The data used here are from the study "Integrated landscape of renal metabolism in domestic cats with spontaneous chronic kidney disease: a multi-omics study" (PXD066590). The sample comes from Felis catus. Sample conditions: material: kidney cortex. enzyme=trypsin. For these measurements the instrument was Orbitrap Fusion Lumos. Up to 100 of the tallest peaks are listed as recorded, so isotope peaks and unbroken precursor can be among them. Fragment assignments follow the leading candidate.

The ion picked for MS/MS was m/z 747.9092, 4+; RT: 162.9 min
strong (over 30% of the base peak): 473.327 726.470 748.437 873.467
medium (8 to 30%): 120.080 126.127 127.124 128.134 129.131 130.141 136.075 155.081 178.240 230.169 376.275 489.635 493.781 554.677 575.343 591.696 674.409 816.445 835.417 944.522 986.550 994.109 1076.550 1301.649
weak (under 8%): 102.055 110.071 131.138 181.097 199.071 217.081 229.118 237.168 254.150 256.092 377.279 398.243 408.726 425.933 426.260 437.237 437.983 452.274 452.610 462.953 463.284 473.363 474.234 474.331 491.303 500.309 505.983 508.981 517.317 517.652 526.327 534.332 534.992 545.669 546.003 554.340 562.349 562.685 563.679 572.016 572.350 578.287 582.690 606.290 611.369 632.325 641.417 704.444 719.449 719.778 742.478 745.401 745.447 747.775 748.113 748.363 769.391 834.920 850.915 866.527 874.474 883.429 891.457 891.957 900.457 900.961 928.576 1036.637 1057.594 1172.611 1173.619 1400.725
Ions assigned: y1 376.28 | y2 473.33 | y2^2+ 237.17 | y5 726.47 | b3 632.33 | b5 816.45 | b6 873.47 | b7 986.55 | b8 1057.59 | b9 1172.61 | b10 1301.65 | b11 1400.73 | int PGV 254.15 | imm E 102.06 | imm Y 136.08 | intact tag 230.17 | tag reporter 126.13 | tag reporter 127.12 | tag reporter 128.13 | tag reporter 129.13 | tag reporter 130.14 | tag reporter 131.14 | y1 M+1 377.28 | y2 M+1 474.33 | b6 M+1 874.47 | b9 M+1 1173.62
Plausible peptides:
* (+229.16)-IC(+57.02)ELAGLADEVASVYQSNLPGVPK(+229.16) - 99%
PTMs: a TMT 6/10/11-plex tag on the N-terminus, carbamidomethylation on C2 and a TMT 6/10/11-plex tag on K24
Elemental formula: C127[13C]8H220N30[15N]2O41S
Monoisotopic mass: 2987.6044 Da
Precursor mass error: +1.1 ppm
Explained intensity: 38%
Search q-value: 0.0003
Protein match: Caspase recruitment domain-containing protein (MAVS, A0ABI8AKZ1)
Protein positions: 217-240
Taxon: Felis catus
Precursor neutral mass: 2987.608 Da
Order taken from the database: I1-E3, L4-A5, A12-L19, P20-V22